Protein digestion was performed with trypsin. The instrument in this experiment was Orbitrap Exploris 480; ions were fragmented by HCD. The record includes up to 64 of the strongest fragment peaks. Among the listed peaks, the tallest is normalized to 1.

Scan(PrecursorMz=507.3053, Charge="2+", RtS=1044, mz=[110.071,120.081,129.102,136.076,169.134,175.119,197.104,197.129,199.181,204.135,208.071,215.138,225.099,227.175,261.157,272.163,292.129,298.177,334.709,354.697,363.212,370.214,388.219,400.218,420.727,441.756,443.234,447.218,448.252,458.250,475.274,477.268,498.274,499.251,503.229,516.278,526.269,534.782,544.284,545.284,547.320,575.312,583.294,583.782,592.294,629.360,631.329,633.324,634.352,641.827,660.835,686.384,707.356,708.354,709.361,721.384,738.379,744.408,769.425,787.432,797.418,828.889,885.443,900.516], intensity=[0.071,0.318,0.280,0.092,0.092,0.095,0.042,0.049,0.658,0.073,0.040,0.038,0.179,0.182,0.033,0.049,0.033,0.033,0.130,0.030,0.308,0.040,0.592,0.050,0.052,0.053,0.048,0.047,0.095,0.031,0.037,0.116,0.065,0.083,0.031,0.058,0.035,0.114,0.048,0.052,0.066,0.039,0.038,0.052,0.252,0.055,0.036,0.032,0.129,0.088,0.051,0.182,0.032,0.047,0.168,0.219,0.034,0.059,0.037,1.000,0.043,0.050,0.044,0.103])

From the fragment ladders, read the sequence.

A precursor at m/z 507.3053 with charge 2+ means a neutral mass of 1012.596 Da.

The y series goes from the C-terminus, and its starting value is water plus a proton (19.018):
y2 204.135: +185.117 = perhaps G + K (order unknown)
y4 388.219: +184.084 = perhaps P + S (order unknown)
y5 516.278: +128.059 = Q
y6 629.360: +113.082 = L/I
y7 686.384: +57.024 = G
y8 787.432: +101.048 = T
y9 900.516: +113.084 = L/I
What remains between the final y ion and the whole peptide (MH+)? 113.09 = L/I

So far the sequence reads LLTGLQ[gap 184.084][gap 185.117], with masses in place of the unread parts. Read L as L or I.

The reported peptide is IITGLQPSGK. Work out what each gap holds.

PS accounts for the 184.084 gap (calc. 184.085).
GK accounts for the 185.117 gap (calc. 185.116).
Whole peptide: calculated 1012.592 Da, measured 1012.596.

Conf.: almost certain
Ions assigned: 129.102 -> y1-H2O, 197.129 -> int. IT-H2O, 199.181 -> a2, 204.135 -> y2, 215.138 -> int. IT, 227.175 -> b2, 272.163 -> int. ITG, 388.219 -> y4, 400.218 -> int. TGLQ, 441.756 -> y9-H2O++, 499.251 -> y5-NH3, 516.278 -> y5, 629.360 -> y6, 686.384 -> y7, 769.425 -> y8-H2O, 787.432 -> y8, 900.516 -> y9